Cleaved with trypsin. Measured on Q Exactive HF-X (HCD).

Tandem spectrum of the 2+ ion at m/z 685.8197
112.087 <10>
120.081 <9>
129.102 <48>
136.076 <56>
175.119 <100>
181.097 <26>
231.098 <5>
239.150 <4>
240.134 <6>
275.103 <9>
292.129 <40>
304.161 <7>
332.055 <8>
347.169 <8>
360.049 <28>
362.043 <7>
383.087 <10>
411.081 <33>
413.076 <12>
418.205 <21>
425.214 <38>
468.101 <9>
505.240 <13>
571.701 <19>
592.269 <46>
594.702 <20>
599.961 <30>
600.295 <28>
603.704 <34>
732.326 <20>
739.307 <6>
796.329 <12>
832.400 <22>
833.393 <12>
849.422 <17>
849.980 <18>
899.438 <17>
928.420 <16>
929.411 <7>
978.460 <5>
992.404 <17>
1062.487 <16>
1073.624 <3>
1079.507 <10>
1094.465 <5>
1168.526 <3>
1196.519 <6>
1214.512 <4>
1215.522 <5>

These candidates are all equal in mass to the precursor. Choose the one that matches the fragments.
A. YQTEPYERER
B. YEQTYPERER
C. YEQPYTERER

A
Matches among the b and y ions: 8 for A, 5 for B and 3 for C.

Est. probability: 0.99
Marked peaks:
- 112.087: imm(R-NH3)
- 136.076: imm(Y)
- 175.119: y1+
- 275.103: b2-NH3+
- 292.129: b2+
- 304.161: y2+
- 425.214: y6++
- 832.400: y6-NH3+
- 849.422: y6+
- 978.460: y7+
- 1062.487: y8-NH3+
- 1079.507: y8+
- 1168.526: a9+
- 1196.519: b9+